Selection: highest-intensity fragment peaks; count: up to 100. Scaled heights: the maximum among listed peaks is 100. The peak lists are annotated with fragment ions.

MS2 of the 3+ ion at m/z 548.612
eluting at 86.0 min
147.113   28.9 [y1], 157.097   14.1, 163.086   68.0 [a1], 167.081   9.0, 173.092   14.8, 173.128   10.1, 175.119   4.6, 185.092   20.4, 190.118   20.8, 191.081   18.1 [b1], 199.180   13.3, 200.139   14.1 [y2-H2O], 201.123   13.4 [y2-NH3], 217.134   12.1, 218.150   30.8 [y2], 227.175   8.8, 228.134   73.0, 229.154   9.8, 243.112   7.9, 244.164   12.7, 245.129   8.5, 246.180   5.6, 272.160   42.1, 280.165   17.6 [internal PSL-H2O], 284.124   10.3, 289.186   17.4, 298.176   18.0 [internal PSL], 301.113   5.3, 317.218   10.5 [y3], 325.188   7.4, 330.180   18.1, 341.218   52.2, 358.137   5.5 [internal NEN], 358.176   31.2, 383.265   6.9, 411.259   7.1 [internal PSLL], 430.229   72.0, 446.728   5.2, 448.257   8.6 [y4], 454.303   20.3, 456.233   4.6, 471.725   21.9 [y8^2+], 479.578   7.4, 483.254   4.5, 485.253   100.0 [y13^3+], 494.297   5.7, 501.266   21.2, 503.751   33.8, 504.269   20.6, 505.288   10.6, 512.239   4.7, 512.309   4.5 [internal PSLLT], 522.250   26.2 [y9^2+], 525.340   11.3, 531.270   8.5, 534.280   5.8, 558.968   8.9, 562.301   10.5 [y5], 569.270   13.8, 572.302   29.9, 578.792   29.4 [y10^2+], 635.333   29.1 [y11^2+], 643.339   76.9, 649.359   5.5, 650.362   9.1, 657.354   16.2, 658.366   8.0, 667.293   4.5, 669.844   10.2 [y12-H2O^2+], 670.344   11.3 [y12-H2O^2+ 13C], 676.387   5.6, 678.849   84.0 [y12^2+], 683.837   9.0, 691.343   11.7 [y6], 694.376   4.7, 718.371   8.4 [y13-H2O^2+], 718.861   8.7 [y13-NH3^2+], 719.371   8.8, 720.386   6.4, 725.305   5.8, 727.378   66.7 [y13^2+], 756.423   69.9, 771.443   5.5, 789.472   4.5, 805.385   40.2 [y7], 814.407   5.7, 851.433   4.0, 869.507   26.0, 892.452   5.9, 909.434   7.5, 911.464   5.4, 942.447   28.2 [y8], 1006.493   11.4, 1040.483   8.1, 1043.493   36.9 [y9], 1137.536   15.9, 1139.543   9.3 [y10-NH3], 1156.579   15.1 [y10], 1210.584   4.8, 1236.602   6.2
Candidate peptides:
1. [+43.0058]-FPSLLTHNENMVAK 99%
PTMs: carbamylation on the N-terminus
Molecular formula: C72H114N20O22S
Theoretical neutral mass: 1642.8137 Da
Protein: Large ribosomal subunit protein uL1 (RPL10A, P62906)
Residues: 134-147
Taxon: Homo sapiens
Observed mass: 1642.814 Da
Stretches of unproven order: none

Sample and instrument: The sample under study is from Homo sapiens. Conditions of this sample: strain: NB4; material: cells; medium: RPMI-1640; method: label-free nanoLC-MS/MS, Q Exactive, Top10 HCD. Proteins were cut into peptides with trypsin. Fragmentation | HCD.